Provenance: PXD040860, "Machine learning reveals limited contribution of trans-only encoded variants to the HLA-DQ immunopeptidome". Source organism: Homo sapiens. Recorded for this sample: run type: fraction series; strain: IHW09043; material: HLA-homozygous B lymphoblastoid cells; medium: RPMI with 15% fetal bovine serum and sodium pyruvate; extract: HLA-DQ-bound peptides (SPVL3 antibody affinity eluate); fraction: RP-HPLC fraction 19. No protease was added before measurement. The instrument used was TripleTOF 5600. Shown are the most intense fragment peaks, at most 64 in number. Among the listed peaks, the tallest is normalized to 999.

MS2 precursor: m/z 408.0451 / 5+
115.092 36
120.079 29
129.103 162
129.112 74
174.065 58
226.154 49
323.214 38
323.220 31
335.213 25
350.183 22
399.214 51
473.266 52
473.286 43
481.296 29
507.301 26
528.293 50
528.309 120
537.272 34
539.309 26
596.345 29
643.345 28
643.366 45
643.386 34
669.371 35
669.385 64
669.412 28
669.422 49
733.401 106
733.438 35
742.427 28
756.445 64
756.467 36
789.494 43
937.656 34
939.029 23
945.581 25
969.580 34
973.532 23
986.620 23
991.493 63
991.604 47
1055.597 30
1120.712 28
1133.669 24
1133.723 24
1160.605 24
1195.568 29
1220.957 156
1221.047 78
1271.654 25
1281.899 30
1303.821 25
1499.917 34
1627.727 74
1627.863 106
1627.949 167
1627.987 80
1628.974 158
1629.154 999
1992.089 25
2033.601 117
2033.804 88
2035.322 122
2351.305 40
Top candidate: NLRMKLPKPPKPVSKM[Oxidation]R
Confidence in the match: 90%
Mods: oxidation on M16 | Molecular formula: C90H162N28O21S2 | Precursor error: -1.0 ppm | Matched intensity: 14% | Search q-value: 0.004 | Protein: HLA class II histocompatibility antigen gamma chain (CD74, P04233) | Neutral mass: 2035.189 Da | Order not fixed by the main ion series: N1-K5, P7-K8, P9-K11, P12-V13, S14-R17
Matched peaks:
m/z 537.272: y4
m/z 733.401: y6 +PV
m/z 1055.597: y9 +PPK
m/z 528.309: y9 2+
m/z 643.366: b5
m/z 756.445: b6 +L
m/z 1303.821: b11
m/z 1499.917: b13 +PV
m/z 991.604: y9-CH4SO
m/z 643.386: b11-H2O 2+
m/z 129.112: immonium R